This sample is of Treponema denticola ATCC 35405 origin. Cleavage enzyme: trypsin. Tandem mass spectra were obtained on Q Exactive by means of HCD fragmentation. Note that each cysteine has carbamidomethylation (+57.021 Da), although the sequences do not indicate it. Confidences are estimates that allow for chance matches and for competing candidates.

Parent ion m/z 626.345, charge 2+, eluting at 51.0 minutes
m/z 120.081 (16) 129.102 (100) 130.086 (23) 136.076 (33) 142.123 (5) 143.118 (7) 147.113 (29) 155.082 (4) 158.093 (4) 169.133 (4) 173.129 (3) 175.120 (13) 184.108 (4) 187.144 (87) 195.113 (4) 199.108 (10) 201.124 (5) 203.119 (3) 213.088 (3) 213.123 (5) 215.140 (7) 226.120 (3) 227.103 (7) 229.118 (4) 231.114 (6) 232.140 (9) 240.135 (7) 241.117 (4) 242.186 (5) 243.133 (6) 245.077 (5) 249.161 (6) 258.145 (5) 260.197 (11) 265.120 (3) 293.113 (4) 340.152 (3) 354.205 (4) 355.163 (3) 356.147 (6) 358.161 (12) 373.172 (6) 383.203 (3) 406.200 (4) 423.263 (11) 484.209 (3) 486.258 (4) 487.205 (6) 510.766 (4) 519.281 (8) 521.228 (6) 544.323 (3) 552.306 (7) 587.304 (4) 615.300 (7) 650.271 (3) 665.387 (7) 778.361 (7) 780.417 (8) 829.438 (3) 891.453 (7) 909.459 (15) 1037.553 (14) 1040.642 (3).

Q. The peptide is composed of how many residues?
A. Peptide length = 10 residues.

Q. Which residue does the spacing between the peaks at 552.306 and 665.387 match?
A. Here the gap is 113.081, a match for leucine or isoleucine (L/I) with its residue mass of 113.084.

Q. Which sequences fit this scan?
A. TIKEDIEYLK
Confidence: 0.99

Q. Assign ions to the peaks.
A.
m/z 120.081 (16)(unassigned) 129.102 (100)(y1-H2O) 130.086 (23)(y1-NH3) 136.076 (33)(Y immonium) 142.123 (5)(unassigned) 143.118 (7)(unassigned) 147.113 (29)(y1) 155.082 (4)(unassigned) 158.093 (4)(unassigned) 169.133 (4)(unassigned) 173.129 (3)(unassigned) 175.120 (13)(unassigned) 184.108 (4)(unassigned) 187.144 (87)(a2) 195.113 (4)(unassigned) 199.108 (10)(unassigned) 201.124 (5)(int. DI-CO) 203.119 (3)(unassigned) 213.088 (3)(unassigned) 213.123 (5)(unassigned) 215.140 (7)(b2) 226.120 (3)(unassigned) 227.103 (7)(unassigned) 229.118 (4)(int. DI) 231.114 (6)(unassigned) 232.140 (9)(unassigned) 240.135 (7)(int. KE-H2O) 241.117 (4)(unassigned) 242.186 (5)(y2-H2O) 243.133 (6)(int. IE) 245.077 (5)(int. ED) 249.161 (6)(unassigned) 258.145 (5)(int. KE) 260.197 (11)(y2) 265.120 (3)(int. EY-CO) 293.113 (4)(int. EY) 340.152 (3)(int. EDI-H2O) 354.205 (4)(unassigned) 355.163 (3)(int. KED-H2O) 356.147 (6)(unassigned) 358.161 (12)(int. EDI) 373.172 (6)(int. KED) 383.203 (3)(unassigned) 406.200 (4)(int. IEY) 423.263 (11)(y3) 484.209 (3)(unassigned) 486.258 (4)(int. IKED) 487.205 (6)(int. EDIE) 510.766 (4)(y8-NH3^2) 519.281 (8)(y8^2) 521.228 (6)(int. DIEY) 544.323 (3)(unassigned) 552.306 (7)(y4) 587.304 (4)(b5) 615.300 (7)(unassigned) 650.271 (3)(unassigned) 665.387 (7)(y5) 778.361 (7)(unassigned) 780.417 (8)(y6) 829.438 (3)(b7) 891.453 (7)(y7-H2O) 909.459 (15)(y7) 1037.553 (14)(y8) 1040.642 (3)(unassigned).

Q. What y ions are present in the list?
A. y1, y2, y3, y4, y5, y6, y7 and y8.

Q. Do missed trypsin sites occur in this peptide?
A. 1, C-terminal to K3.

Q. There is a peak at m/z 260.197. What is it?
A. The peak at m/z 260.197 belongs to y2, i.e. the last 2 residues (LK), charge 1+.